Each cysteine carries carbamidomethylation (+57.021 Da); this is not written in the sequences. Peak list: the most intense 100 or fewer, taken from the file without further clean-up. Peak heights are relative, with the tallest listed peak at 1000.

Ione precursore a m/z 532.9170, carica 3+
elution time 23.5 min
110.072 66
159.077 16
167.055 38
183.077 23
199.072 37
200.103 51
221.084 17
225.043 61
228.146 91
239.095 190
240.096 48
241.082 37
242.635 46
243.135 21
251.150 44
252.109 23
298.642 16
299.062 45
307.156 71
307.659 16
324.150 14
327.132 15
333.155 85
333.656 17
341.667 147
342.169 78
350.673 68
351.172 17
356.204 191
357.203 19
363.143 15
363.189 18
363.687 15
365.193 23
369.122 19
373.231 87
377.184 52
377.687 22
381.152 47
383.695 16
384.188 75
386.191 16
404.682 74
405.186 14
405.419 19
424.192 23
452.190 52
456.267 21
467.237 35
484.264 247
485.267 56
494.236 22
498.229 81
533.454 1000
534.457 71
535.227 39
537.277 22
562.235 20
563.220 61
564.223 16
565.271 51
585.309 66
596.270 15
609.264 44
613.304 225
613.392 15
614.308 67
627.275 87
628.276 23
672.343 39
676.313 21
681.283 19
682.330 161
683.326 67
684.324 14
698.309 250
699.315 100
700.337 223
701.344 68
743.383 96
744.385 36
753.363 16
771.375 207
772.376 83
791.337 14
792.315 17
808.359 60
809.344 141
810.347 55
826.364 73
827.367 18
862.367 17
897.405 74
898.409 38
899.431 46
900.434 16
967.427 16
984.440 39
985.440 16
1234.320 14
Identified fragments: 110.072 (Imm-H), 159.077 (int(SA)), 200.103 (int(AQ)), 228.146 (b2), 242.635 (b4++), 243.135 (b4++ isotope), 251.150 (int(HL)), 252.109 (int(NH)), 298.642 (b5-NH3++), 307.156 (b5++), 307.659 (b5++ isotope), 341.667 (b6-H2O++), 342.169 (b6-H2O++ isotope), 350.673 (b6++), 351.172 (b6++ isotope), 356.204 (b3), 363.143 (int(ENH-H2O)), 365.193 (int(NHL)), 377.184 (b7-H2O++), 377.687 (b7-H2O++ isotope), 381.152 (int(ENH)), 384.188 (y3), 386.191 (b7++), 404.682 (y7-H2O++), 405.186 (y7-H2O++ isotope), 452.190 (int(AENH)), 456.267 (a4), 467.237 (b4-NH3), 484.264 (b4), 485.267 (b4 isotope), 494.236 (int(ENHL)), 498.229 (y4), 585.309 (a5), 596.270 (b5-NH3), 609.264 (y5-H2O), 613.304 (b5), 614.308 (b5 isotope), 627.275 (y5), 628.276 (y5 isotope), 672.343 (a6), 681.283 (y6-NH3), 682.330 (b6-H2O), 698.309 (y6), 699.315 (y6 isotope), 700.337 (b6), 701.344 (b6 isotope), 743.383 (a7), 744.385 (a7 isotope), 753.363 (b7-H2O), 771.375 (b7), 772.376 (b7 isotope), 808.359 (y7-H2O), 809.344 (y7-NH3), 810.347 (y7-NH3 isotope), 826.364 (y7), 827.367 (y7 isotope), 897.405 (y8), 898.409 (y8 isotope), 899.431 (b8), 900.434 (b8 isotope), 984.440 (y9), 985.440 (y9 isotope)
Candidates:
#1 RAQQESAQAENHLN(+0.98) (strong, 95%)
Modified residues: deamidation on N14
Precursor mass error: +0.2 ppm
Explained intensity: 65%
Backbone bonds with an ion: 10 of 13
Taxon: Homo sapiens

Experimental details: Sample from Homo sapiens. Acquired with HCD fragmentation.